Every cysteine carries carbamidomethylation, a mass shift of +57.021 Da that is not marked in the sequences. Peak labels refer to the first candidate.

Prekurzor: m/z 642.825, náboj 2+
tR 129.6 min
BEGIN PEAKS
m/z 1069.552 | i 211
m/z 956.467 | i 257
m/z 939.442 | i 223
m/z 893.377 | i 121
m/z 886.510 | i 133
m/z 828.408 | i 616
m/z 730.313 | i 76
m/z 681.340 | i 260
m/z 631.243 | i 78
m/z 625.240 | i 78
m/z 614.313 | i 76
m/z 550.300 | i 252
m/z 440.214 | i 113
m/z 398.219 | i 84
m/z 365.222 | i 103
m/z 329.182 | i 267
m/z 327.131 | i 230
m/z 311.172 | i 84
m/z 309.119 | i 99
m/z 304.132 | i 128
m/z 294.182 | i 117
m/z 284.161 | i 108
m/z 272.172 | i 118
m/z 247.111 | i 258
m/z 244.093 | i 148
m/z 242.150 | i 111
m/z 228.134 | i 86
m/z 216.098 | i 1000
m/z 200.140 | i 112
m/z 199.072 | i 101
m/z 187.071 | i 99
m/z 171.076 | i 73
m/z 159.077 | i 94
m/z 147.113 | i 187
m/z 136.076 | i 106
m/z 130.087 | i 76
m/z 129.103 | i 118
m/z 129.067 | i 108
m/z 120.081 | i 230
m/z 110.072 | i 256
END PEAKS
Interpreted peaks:
y1	147.11
y2	294.18
y3	365.22
y5	550.30
y6	681.34
y7	828.41
y8	956.47
y9	1069.55
b2	216.10
b3	329.18
y1-H2O	129.10
y1-NH3	130.09
y8-NH3	939.44
b2-NH3	199.07
b3-H2O	311.17
b4-NH3	440.21
int. NL-CO	200.14
int. NL	228.13
int. LQ	242.15
imm F	120.08
Putative peptide: TNLQFMGQAFK
How sure: 99%
Modified residues: none
Formula: C58H89N15O16S
Intensity explained: 65%
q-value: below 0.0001
Source protein: Titin (TTN, Q8WZ42)
Residues: 33729-33739
Observed mass: 1283.635 Da
Residues whose order the peaks leave open: T1-N2, G7-Q8

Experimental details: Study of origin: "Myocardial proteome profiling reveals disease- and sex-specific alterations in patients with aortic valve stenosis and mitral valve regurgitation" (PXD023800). The biological source of the sample is Homo sapiens. Sample details: run type: pooled QC; method: Q Exactive HF-X, label-free data-dependent acquisition, unfractionated. Proteolysis was carried out with trypsin. Ion dissociation was performed by HCD.